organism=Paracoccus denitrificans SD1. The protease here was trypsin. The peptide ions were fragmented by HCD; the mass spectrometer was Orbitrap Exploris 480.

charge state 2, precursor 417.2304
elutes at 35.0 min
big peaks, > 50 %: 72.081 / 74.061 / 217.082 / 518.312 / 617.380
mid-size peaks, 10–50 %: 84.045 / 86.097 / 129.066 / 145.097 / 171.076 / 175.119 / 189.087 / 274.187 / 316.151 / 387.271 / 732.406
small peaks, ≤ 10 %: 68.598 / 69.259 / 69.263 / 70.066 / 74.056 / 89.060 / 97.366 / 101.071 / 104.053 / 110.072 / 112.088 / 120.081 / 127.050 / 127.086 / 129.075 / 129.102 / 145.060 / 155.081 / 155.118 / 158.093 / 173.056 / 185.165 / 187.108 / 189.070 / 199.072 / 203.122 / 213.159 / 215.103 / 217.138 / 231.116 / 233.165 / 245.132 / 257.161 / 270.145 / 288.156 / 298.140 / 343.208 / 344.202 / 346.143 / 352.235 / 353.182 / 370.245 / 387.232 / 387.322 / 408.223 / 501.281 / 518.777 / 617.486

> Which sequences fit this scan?
TDVMLVR
Estimated confidence: confident

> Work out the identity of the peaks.
72.081 → immonium V
74.061 → a1
86.097 → immonium L/I
104.053 → immonium M
112.088 → immonium R-NH3
158.093 → y1-NH3
175.119 → y1
185.165 → int. LV-CO
187.108 → int. DV-CO
189.087 → a2
199.072 → b2-H2O
203.122 → int. VM-CO
213.159 → int. LV
215.103 → int. DV
217.082 → b2
217.138 → int. ML-CO
231.116 → int. VM
245.132 → int. ML
257.161 → y2-NH3
274.187 → y2
288.156 → a3
298.140 → b3-H2O
316.151 → b3
344.202 → int. VML
346.143 → int. DVM
370.245 → y3-NH3
387.271 → y3
408.223 → parent-H2O++
501.281 → y4-NH3
518.312 → y4
617.380 → y5
732.406 → y6

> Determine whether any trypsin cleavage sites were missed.
No.